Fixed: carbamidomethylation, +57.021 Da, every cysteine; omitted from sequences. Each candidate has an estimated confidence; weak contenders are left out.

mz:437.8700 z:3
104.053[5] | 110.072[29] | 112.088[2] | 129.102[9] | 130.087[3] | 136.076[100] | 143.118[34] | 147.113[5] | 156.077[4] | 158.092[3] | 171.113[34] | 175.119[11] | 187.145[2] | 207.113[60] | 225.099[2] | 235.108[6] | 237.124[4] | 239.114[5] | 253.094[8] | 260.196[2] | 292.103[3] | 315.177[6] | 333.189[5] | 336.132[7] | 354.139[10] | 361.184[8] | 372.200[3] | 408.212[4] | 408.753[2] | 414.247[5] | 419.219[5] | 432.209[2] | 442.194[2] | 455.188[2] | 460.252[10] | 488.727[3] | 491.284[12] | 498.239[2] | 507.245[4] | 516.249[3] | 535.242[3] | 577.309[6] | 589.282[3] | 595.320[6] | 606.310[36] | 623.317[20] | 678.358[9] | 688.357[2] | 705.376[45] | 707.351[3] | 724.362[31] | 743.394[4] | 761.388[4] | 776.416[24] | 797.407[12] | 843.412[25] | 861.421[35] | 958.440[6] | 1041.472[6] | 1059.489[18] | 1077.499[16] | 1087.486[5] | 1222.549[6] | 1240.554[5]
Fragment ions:
- 175.119: y1+ +R
- 361.184: y3+ +AS(fo)
- 460.252: y4+ +V
- 623.317: y5+ +Y
- 724.362: y6+ +T
- 861.421: y7+ +H
- 488.727: y8++ +D
- 1077.499: y9+ +T
- 1240.554: y10+ +Y
- 235.108: b2+ +AY
- 158.092: y1-NH3+
- 843.412: y7-H2O+
- 958.440: y8-H2O+
- 1059.489: y9-H2O+
- 1222.549: y10-H2O+
- 207.113: a2+
- 143.118: internal VA-CO
- 171.113: internal VA
- 225.099: internal DH-CO
- 239.114: internal HT
- 253.094: internal DH
- 336.132: internal TDH-H2O
- 354.139: internal TDH
- 455.188: internal TDHT
- 110.072: imm(H)
- 112.088: imm(R-NH3)
- 136.076: imm(Y)
Top candidate: AYTDHTYVAS(fo)R, moderate or AYTDHT(fo)YVASR, very weak
The peaks do not settle the modification site.

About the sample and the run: Taxon: Sordaria macrospora. The sample: material: mycelium; medium: Sordaria Westergaard's medium with 50 nM biotin and 40 mg/L arginine; time: 4 days growth; treatment: biotin boost 10 µM, 30 min; extract: biotin affinity purification (Strep-Tactin). The protease here was trypsin. Mass spectrometer: Q Exactive HF. The software merged each recognised isotope cluster into one peak at charge 1.